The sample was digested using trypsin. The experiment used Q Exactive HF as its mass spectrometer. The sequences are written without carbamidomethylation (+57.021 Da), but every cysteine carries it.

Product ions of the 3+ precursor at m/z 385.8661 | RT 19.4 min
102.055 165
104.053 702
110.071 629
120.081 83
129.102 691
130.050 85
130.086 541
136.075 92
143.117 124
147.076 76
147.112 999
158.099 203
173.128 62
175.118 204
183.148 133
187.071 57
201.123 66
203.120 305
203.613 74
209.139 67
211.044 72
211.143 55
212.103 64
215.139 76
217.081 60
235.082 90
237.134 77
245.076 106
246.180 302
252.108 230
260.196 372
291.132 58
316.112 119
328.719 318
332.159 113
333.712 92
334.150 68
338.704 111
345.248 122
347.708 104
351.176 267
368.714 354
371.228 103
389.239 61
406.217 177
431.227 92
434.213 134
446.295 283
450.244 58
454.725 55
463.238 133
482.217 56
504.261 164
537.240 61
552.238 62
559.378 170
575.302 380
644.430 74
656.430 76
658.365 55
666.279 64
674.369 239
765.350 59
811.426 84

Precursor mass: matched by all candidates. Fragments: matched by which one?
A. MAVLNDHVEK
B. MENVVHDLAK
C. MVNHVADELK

MVNHVADELK, candidate C. Looking at matched b and y ions, we get 1 for A, 1 for B and 10 for C.

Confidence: 99%
Assigned peaks:
* 102.055 = immonium E
* 104.053 = immonium M
* 110.071 = immonium H
* 129.102 = y1-H2O
* 130.086 = y1-NH3
* 147.112 = y1
* 187.071 = int AD
* 203.120 = a2
* 209.139 = int HV-CO
* 217.081 = int DE-CO
* 237.134 = int HV
* 245.076 = int DE
* 252.108 = int NH
* 260.196 = y2
* 316.112 = int ADE
* 351.176 = int VNH
* 371.228 = y3-H2O
* 389.239 = y3
* 406.217 = y7++
* 450.244 = int VNHV
* 454.725 = y8-NH3++
* 463.238 = y8++
* 482.217 = b4
* 504.261 = y4
* 575.302 = y5
* 674.369 = y6
* 811.426 = y7